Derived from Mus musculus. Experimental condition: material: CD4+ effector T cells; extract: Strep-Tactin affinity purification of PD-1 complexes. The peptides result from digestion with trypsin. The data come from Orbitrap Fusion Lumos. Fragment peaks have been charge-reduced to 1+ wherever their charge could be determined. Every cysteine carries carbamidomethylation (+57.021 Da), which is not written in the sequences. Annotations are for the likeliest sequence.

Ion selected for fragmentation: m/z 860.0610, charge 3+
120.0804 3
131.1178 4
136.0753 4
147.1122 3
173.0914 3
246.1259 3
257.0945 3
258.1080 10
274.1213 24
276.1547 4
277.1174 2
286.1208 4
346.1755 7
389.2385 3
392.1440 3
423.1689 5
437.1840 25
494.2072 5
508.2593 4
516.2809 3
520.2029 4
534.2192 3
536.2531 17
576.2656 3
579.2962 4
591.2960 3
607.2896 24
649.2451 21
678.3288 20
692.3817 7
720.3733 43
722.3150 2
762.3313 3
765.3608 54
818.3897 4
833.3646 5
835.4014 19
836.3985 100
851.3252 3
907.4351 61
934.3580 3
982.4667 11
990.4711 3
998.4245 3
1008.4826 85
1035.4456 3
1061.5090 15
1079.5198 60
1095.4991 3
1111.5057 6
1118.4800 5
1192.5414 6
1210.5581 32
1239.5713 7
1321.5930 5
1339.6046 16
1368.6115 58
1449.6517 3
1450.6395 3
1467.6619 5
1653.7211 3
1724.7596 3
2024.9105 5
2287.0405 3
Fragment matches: y1 (147.1122) | y2 (276.1547) | y3 (389.2385) | y5 (591.2960) | y6 (678.3288) | y7 (765.3608) | y8 (836.3985) | y9 (907.4351) | y10 (1008.4826) | y11 (1079.5198) | y12 (1210.5581) | y13 (1339.6046) | y14 (1467.6619) | b2 (274.1213) | b3 (437.1840) | b4 (536.2531) | b5 (607.2896) | b6 (720.3733) | b7 (835.4014) | b8 (982.4667) | b9 (1111.5057) | b10 (1239.5713) | b11 (1368.6115) | y8-H2O (818.3897) | y10-H2O (990.4711) | y11-H2O (1061.5090) | y12-H2O (1192.5414) | y13-H2O (1321.5930) | y14-H2O (1449.6517) | y14-NH3 (1450.6395) | y19-H2O (2024.9105) | y21-H2O (2287.0405) | b14-H2O (1653.7211) | b15-H2O (1724.7596) | a2 (246.1259) | a4 (508.2593) | a5 (579.2962) | a6 (692.3817) | int AT (173.0914) | int EQ (258.1080) | int FE (277.1174) | int DFE (392.1440) | int CYV (423.1689) | int CYVA (494.2072) | int DFEQ (520.2029) | int FEQE (534.2192) | imm(F) (120.0804) | imm(Y) (136.0753)
Top hit: LCYVALDFEQEMATAASSSS[Formyl]LEK (possible); else LCYVALDFEQEMATAASSS[Formyl]SLEK (possible)